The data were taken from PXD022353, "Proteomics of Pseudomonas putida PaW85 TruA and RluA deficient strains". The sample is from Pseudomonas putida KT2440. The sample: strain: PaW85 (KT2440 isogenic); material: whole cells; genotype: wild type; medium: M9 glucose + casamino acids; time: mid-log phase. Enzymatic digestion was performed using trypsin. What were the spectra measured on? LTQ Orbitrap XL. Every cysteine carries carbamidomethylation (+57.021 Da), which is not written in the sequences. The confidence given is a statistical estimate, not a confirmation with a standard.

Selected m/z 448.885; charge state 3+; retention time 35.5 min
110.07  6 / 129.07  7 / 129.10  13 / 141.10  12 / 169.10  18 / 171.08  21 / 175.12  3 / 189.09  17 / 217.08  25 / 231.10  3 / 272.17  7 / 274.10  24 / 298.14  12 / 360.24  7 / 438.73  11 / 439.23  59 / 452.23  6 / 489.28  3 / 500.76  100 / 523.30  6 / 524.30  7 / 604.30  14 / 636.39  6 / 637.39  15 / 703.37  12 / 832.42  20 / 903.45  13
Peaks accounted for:
175.12: y1 +R
360.24: y3 +KG
489.28: y4 +E
604.30: y5 +D
703.37: y6 +V
832.42: y7 +E
903.45: y8 +A
452.23: y8 2+
500.76: y9 2+ +P
217.08: b2 +TD
274.10: b3 +G
189.09: a2
129.07: int(GA)
141.10: int(AP-CO)
169.10: int(AP)
298.14: int(PAE)
Match: TDGAPAEVDEKGR, 99%
Molecular formula: C54H89N17O23 | Monoisotopic mass: 1343.6317 Da | Intensity explained: 65% | Backbone bonds with an ion: 10 of 12 | Taxon: Pseudomonas putida | Residues whose order the peaks leave open: T1-D2, K11-G12